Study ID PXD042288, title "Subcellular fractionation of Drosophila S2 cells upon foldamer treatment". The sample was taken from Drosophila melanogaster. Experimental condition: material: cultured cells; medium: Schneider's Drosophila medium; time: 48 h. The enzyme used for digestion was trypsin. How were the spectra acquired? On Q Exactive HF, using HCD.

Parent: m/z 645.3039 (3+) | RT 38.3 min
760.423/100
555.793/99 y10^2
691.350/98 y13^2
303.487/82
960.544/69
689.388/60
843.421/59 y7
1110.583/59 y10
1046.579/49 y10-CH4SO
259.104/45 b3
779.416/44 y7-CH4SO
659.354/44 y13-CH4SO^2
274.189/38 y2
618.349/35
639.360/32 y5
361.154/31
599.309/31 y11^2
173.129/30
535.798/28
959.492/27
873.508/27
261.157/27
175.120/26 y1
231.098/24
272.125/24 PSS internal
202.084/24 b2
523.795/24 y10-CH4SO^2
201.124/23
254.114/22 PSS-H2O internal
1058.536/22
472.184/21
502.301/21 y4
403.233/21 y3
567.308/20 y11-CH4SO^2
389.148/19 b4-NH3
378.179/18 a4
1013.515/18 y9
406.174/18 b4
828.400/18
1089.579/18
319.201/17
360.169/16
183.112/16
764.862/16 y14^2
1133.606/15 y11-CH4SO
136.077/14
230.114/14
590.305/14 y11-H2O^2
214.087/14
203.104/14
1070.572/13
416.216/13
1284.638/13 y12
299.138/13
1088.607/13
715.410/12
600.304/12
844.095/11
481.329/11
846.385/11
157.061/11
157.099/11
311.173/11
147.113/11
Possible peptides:
1. SNGFM[Oxidation]PSSPGIGM[Oxidation]HVEVR | 0.99
PTMs: oxidation on M5 and oxidation on M13; Calculated mass: 1932.8822 Da; Mass error: +4.0 ppm; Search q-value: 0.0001; Observed mass: 1932.890 Da